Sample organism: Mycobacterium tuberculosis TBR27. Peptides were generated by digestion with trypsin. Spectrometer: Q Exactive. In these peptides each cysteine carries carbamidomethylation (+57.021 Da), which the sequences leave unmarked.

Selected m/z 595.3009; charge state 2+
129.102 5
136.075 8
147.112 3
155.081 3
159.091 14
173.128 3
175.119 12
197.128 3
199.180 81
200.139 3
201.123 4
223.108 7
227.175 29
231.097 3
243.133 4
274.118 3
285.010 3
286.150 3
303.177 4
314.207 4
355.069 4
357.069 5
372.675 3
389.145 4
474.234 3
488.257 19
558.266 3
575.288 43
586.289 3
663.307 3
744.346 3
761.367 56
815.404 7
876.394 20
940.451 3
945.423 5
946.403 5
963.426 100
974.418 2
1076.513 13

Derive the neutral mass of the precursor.
It is 1188.587 Da, since (m/z − 1.00728) × 2 gives that value.

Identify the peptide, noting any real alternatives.
ILSDWSGQQR
Match confidence: 99%
Alternative assignments: none

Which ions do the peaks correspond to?
159.091	Imm-W
173.128	int LS-CO
175.119	y(1)
199.180	a(2)
201.123	int LS
227.175	b(2)
274.118	int WS
286.150	y(2)-NH3
303.177	y(2)
314.207	b(3)
372.675	y(6)-NH3++
389.145	int SDW
488.257	y(4)
558.266	y(5)-NH3
575.288	y(5)
586.289	precursor-H2O++
744.346	y(6)-NH3
761.367	y(6)
876.394	y(7)
945.423	y(8)-H2O
946.403	y(8)-NH3
963.426	y(8)
1076.513	y(9)